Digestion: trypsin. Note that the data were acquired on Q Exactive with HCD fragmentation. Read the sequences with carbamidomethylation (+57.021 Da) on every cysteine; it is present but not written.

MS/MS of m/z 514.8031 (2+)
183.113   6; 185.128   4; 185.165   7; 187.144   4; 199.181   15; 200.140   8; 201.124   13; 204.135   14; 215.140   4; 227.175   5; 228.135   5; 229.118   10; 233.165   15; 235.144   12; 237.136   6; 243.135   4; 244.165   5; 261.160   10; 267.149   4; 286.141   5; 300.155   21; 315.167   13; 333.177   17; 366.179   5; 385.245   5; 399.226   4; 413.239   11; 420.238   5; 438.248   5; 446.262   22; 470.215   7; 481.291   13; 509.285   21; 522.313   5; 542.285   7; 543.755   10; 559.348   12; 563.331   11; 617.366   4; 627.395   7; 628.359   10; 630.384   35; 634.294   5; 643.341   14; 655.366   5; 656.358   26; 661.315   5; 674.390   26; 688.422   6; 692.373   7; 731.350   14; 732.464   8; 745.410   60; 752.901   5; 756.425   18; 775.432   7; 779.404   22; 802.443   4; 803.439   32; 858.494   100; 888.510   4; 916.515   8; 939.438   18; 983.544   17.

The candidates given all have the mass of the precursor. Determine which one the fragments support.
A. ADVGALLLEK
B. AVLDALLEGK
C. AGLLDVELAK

Pick B, AVLDALLEGK. Per candidate, the matched b and y ions number 1 for A, 8 for B and 1 for C.

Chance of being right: 99%
Matched peaks: 858.494 is y8+, 745.410 is y7+, 630.384 is y6+, 446.262 is y4+, 300.155 is int. LDA, 333.177 is y3+, 204.135 is y2+, 315.167 is y3-H2O+, 559.348 is y5+, 413.239 is int. LDAL, 399.226 is b4+